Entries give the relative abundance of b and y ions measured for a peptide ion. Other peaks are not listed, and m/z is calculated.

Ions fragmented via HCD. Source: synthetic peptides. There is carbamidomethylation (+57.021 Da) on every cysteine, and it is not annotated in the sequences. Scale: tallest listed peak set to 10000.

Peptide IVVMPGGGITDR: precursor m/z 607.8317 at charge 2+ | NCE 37
175.119[2300] "y1"
213.160[8999] "b2"
312.228[3000] "b3"
386.701[2600] "y8²⁺"
391.194[200] "y3"
452.221[100] "y9²⁺"
561.299[200] "y5"
618.321[600] "y6"
675.342[2100] "y7"
772.395[10000] "y8"
903.435[2000] "y9"
1002.504[2900] "y10"
1101.572[200] "y11"

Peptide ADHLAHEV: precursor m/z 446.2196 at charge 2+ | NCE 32
118.086[2800] "y1"
187.071[1500] "b2"
247.129[800] "y2"
323.159[10000] "b6²⁺"
324.130[8301] "b3"
353.188[6899] "y6²⁺"
384.188[4099] "y3"
387.680[4199] "b7²⁺"
410.701[2200] "y7²⁺"
437.214[5801] "b4"
455.225[2700] "y4"
508.251[6099] "b5"
568.309[2800] "y5"
645.310[4099] "b6"
705.368[1700] "y6"
774.353[900] "b7"

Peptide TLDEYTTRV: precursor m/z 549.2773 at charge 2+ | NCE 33
215.139[1801] "b2"
274.187[200] "y2"
330.166[900] "b3"
375.235[400] "y3"
476.283[1600] "y4"
639.346[2700] "y5"
768.389[2600] "y6"
883.416[10000] "y7"
996.500[400] "y8"

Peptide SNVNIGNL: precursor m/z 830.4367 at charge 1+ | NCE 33
202.082[10000] "b2"
246.145[1100] "y2"
301.151[5898] "b3"
303.166[800] "y3"
415.194[8999] "b4"
416.250[1200] "y4"
528.278[4900] "b5"
585.299[800] "b6"

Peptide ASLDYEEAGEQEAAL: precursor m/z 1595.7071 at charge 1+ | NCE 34
159.076[3201] "b2"
387.187[10000] "b4"
550.251[4900] "b5"
679.293[5298] "b6"
808.336[6499] "b7"
879.373[3101] "b8"
936.395[2500] "b9"
1065.437[2000] "b10"

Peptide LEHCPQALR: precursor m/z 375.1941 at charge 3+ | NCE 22
175.119[1100] "y1"
180.124[200] "y3²⁺"
243.134[600] "b2"
270.615[600] "b4²⁺"
288.203[2600] "y2"
292.679[1700] "y5²⁺"
319.142[300] "b5²⁺"
359.240[10000] "y3"
372.695[800] "y6²⁺"
380.193[1400] "b3"
383.171[2500] "b6²⁺"
418.690[200] "b7²⁺"
441.224[2700] "y7²⁺"
487.299[1400] "y4"
505.745[4800] "y8²⁺"
540.224[1801] "b4"
584.352[2500] "y5"
637.276[200] "b5"
744.382[1200] "y6"
765.335[200] "b6"
836.372[100] "b7"

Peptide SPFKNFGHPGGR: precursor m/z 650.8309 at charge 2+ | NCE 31
175.119[1600] "y1"
185.092[3101] "b2"
232.140[400] "y2"
289.162[600] "y3"
332.160[1500] "b3"
386.215[10000] "y4"
460.255[1100] "b4"
485.254[3301] "y9²⁺"
523.274[1801] "y5"
558.789[2500] "y10²⁺"
574.298[1600] "b5"
580.295[4299] "y6"
607.315[2500] "y11²⁺"
721.367[800] "b6"
727.363[5000] "y7"
778.388[300] "b7"
841.406[9800] "y8"
915.447[2100] "b8"
969.501[3601] "y9"
1116.570[2400] "y10"

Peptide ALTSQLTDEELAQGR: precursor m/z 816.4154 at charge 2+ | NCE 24
175.119[300] "y1"
185.128[1600] "b2"
232.140[2900] "y2"
286.176[1600] "b3"
360.199[2500] "y3"
373.208[300] "b4"
431.236[3401] "y4"
501.267[1801] "b5"
544.320[1700] "y5"
566.286[100] "y10²⁺"
614.351[2400] "b6"
630.315[700] "y11²⁺"
673.363[1500] "y6"
673.831[900] "y12²⁺"
715.398[500] "b7"
724.355[2000] "y13²⁺"
780.897[300] "y14²⁺"
802.405[1600] "y7"
830.425[500] "b8"
917.432[3701] "y8"
959.468[400] "b9"
1018.480[10000] "y9"
1088.511[800] "b10"
1131.564[5898] "y10"
1201.595[700] "b11"
1259.623[1600] "y11"
1272.632[500] "b12"
1346.655[1899] "y12"
1400.690[400] "b13"
1447.702[900] "y13"

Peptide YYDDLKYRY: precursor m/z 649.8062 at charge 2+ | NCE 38
182.081[300] "y1"
315.174[200] "y4²⁺"
327.134[1000] "b2"
338.182[1801] "y2"
371.716[700] "y5²⁺"
429.229[500] "y6²⁺"
442.161[500] "b3"
486.743[1200] "y7²⁺"
501.246[3701] "y3"
557.188[400] "b4"
559.269[200] "b8²⁺"
568.275[1000] "y8²⁺"
629.341[4099] "y4"
742.425[6401] "y5"
857.452[4600] "y6"
972.479[10000] "y7"
1117.531[300] "b8"
1135.542[3401] "y8"

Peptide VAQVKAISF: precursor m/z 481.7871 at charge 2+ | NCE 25
166.086[7798] "y1"
171.113[6802] "b2"
253.118[10000] "y2"
299.171[4600] "b3"
355.732[100] "b7²⁺"
366.202[200] "y3"
396.734[4299] "y7²⁺"
398.240[1600] "b4"
399.248[700] "b8²⁺"
432.253[1801] "y8²⁺"
437.239[400] "y4"
526.335[400] "b5"
565.334[4399] "y5"
597.372[2300] "b6"
664.403[7100] "y6"
710.456[6602] "b7"
792.461[9102] "y7"
797.488[4199] "b8"
863.499[5000] "y8"